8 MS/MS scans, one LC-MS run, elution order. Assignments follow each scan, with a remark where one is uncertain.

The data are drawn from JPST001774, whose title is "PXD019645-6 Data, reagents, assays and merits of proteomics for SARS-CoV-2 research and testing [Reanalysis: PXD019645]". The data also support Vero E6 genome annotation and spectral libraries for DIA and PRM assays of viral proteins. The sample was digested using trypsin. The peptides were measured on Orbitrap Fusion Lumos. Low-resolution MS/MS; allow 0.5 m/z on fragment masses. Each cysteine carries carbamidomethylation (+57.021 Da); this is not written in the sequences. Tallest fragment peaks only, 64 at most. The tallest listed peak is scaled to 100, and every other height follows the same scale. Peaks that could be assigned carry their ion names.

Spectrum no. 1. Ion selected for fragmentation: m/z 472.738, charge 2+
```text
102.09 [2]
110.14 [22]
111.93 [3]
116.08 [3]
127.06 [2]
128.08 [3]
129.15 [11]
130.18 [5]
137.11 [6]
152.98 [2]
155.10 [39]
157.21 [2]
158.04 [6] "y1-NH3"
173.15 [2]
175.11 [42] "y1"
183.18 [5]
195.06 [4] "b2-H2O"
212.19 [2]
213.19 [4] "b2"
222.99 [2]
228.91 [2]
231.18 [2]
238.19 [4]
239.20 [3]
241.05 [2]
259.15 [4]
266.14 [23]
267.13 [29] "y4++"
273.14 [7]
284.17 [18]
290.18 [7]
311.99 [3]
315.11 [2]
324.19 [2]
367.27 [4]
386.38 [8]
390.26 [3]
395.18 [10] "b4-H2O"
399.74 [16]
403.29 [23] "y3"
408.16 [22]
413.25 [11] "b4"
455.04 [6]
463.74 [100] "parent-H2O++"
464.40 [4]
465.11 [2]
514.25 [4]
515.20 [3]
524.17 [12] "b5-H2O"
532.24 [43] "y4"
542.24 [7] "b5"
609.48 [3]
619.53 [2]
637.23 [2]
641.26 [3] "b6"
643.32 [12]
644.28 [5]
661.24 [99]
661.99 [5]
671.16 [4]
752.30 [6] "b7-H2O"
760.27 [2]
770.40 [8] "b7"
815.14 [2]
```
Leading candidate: PDLSEVER
How sure: more likely than not, 75%
Next best: none

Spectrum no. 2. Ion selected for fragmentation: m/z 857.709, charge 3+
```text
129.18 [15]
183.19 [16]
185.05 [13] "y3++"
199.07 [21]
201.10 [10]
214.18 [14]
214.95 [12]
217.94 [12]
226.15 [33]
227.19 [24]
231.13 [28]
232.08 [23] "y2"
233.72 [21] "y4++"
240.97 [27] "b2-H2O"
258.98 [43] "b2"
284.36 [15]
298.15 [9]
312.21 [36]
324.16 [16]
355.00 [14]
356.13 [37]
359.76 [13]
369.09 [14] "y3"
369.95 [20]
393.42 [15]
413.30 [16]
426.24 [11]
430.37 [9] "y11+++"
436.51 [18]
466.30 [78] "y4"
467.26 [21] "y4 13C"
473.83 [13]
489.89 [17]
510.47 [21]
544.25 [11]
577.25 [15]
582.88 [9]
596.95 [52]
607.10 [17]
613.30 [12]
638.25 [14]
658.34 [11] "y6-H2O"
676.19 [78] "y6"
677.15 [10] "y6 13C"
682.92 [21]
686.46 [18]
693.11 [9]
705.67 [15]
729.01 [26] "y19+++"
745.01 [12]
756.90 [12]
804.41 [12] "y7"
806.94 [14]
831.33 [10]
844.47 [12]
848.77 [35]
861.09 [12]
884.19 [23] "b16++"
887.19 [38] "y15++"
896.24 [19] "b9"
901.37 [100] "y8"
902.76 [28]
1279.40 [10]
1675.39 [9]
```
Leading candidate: EEAGPEADPEEEEEEPQPLPHGR
How sure: highly likely, 90%
Next best: none
Modified residues: none
Molecular formula: C107H159N29O45

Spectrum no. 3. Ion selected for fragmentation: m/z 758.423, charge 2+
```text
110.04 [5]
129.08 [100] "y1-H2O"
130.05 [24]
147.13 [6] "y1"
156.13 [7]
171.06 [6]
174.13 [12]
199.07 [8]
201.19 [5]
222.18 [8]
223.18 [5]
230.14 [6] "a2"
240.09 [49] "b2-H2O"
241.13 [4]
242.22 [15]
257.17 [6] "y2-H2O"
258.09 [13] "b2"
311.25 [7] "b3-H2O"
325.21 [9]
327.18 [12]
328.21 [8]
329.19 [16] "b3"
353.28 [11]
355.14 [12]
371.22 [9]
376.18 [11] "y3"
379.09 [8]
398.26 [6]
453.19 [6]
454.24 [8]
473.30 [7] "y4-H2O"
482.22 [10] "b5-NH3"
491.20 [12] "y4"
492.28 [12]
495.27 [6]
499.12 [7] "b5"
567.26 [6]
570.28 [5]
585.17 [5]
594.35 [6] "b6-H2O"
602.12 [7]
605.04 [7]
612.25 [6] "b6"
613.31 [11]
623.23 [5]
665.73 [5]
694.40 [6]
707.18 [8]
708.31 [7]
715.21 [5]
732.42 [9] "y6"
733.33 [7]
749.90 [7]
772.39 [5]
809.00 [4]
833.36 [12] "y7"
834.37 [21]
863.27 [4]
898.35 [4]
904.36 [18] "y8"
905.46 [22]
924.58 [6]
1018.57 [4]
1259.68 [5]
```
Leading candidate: EKAGLLATLQDTQK
How sure: almost certain, 99%
Next best: none
Modified residues: none
Molecular formula: C65H114N18O23

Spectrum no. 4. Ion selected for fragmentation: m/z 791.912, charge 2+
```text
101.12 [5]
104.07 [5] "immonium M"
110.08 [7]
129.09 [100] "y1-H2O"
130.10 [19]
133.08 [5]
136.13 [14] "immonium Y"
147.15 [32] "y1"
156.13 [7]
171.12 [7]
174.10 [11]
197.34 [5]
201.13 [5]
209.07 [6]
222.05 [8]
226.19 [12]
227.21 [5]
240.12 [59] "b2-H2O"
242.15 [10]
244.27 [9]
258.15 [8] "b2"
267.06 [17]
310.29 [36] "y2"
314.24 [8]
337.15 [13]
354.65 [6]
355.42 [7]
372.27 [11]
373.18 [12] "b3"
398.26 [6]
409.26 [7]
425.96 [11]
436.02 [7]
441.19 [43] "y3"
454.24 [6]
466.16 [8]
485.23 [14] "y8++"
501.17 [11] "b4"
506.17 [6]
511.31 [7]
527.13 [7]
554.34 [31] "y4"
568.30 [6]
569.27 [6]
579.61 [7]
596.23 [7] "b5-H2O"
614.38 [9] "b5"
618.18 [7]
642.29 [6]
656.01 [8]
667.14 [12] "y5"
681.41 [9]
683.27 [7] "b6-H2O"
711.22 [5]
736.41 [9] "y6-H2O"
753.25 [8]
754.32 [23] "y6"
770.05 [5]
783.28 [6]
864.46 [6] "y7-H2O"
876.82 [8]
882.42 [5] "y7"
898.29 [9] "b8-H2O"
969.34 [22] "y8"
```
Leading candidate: EKDQLSQSIIMYK
How sure: almost certain, 99%
Next best: none
Modified residues: none
Molecular formula: C69H115N17O23S

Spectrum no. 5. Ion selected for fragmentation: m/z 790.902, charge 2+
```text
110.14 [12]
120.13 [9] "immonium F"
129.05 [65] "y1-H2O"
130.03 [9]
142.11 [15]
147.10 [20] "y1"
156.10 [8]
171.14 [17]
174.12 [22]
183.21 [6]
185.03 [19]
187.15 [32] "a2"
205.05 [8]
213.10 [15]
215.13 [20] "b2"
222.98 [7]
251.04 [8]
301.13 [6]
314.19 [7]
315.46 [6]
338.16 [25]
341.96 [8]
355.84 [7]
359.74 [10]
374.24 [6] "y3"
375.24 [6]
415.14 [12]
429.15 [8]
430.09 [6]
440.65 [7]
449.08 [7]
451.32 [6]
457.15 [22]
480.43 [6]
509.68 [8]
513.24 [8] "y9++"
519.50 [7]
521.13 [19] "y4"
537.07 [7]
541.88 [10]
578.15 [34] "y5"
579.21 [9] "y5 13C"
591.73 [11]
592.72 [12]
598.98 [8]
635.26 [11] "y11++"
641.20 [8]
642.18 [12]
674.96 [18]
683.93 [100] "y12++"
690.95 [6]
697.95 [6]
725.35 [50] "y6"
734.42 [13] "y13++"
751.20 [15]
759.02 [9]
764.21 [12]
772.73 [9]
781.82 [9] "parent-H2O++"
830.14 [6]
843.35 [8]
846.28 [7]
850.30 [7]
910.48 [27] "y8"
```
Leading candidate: ITPDEDGKFGFNLK
How sure: almost certain, 99%
Next best: none
Modified residues: none
Molecular formula: C72H109N17O23

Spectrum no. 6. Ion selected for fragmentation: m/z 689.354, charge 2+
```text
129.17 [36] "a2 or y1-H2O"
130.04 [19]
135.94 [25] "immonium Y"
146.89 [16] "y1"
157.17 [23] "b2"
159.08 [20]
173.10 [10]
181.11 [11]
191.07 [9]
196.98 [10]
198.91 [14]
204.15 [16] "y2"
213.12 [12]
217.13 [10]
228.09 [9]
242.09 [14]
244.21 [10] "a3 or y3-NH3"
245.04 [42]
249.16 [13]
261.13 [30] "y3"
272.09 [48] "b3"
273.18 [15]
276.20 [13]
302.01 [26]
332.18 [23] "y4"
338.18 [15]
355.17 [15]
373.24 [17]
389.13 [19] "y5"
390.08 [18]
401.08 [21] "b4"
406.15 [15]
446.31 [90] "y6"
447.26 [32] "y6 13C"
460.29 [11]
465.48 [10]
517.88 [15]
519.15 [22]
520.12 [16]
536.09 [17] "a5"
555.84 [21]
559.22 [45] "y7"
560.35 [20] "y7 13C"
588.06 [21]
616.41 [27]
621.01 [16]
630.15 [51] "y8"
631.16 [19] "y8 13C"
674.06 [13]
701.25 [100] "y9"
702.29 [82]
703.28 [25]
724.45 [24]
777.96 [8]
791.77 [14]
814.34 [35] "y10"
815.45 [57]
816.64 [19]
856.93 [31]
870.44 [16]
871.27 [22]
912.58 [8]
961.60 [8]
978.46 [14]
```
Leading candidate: VGDEYIAALGGAGGK
How sure: almost certain, 99%
Next best: none
Modified residues: none
Molecular formula: C60H96N16O21

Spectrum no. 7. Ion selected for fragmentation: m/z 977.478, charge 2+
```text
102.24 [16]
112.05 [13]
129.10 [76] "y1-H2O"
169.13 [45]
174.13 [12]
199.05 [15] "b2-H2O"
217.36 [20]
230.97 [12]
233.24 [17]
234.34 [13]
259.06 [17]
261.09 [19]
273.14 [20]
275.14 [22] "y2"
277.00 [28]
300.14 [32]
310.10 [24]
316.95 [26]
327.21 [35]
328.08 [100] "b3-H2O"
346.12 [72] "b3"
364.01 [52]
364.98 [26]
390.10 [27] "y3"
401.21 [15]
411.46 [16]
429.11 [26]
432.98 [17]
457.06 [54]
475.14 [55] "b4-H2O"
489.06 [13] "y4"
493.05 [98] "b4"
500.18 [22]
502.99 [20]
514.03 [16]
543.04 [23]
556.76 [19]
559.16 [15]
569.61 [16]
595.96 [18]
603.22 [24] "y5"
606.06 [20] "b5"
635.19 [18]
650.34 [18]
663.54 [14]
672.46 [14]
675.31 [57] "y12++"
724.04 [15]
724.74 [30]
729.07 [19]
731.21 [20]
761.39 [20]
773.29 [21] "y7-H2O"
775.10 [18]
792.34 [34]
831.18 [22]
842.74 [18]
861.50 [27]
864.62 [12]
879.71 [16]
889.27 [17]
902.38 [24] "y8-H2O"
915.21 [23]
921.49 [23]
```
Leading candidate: (ac)-SSEM(ox)LPAFIETSNVDKK
How sure: almost certain, 99%
Next best: none
Modified residues: acetylation on the N-terminus and oxidation on M4
Molecular formula: C84H136N20O31S

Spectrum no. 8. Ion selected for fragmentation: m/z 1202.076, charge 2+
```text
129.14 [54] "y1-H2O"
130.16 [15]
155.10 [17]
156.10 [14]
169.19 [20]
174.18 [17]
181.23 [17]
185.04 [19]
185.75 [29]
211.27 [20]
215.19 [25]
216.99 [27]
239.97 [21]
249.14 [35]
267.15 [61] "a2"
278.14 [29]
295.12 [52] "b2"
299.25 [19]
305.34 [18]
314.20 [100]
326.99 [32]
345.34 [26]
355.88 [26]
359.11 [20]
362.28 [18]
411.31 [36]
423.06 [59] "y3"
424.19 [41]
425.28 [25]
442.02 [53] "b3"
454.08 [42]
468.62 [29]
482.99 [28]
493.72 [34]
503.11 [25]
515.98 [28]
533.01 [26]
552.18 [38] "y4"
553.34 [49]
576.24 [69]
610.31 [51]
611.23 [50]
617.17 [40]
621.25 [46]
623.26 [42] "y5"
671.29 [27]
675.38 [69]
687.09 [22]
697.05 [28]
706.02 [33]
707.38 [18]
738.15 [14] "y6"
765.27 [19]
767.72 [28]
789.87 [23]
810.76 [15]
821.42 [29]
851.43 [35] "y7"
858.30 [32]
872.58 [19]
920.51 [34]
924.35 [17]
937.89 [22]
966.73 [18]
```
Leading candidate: M(ox)FFEDEKPALLSQIDAEFEK
How sure: highly likely, 90%
Next best: none
Modified residues: oxidation on M1
Molecular formula: C109H163N23O36S